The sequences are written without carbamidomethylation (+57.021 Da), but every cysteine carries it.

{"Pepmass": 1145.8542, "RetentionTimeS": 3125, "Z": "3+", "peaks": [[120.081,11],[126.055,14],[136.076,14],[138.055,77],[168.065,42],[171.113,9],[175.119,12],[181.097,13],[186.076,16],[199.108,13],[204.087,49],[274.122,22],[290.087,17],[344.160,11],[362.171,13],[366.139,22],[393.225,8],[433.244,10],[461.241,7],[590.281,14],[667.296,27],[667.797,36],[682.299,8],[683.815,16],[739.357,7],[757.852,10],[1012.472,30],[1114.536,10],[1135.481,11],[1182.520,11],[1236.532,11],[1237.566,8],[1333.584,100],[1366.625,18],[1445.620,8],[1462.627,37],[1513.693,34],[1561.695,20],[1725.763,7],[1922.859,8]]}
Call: LCMAALSHQPQEFPTYVEPTND(-18.01)EICEAFR
How sure: very low
Other contenders: LCMAALSHQPQEFPTYVEPTNDE(-18.01)ICEAFR (very low)
Marked peaks for the leading candidate:
m/z 120.081: imm F
m/z 136.076: imm Y
m/z 171.113: int(PT-CO)
m/z 175.119: y(1)+
m/z 181.097: int(PT-H2O)
m/z 199.108: int(PT)
m/z 274.122: b(2)+
m/z 344.160: int(PTY-H2O)
m/z 362.171: int(PTY)
m/z 393.225: y(3)+
m/z 461.241: int(PTYV)
m/z 590.281: int(PTYVE)
m/z 667.296: y(11)++
m/z 667.797: y(11)++ iso1
m/z 682.299: y(5)+
m/z 683.815: b(12)++
m/z 1012.472: b(9)+
m/z 1135.481: y(9)+
m/z 1236.532: y(10)+
m/z 1333.584: y(11)+
m/z 1366.625: b(12)+
m/z 1462.627: y(12)+
m/z 1513.693: b(13)+
m/z 1561.695: y(13)+
m/z 1922.859: y(16)+

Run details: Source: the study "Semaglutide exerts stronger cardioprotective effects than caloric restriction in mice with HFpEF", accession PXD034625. The sample comes from Mus musculus. Sample details: material: blood plasma. Peptides were produced with trypsin as the protease. How were the ions fragmented? By HCD.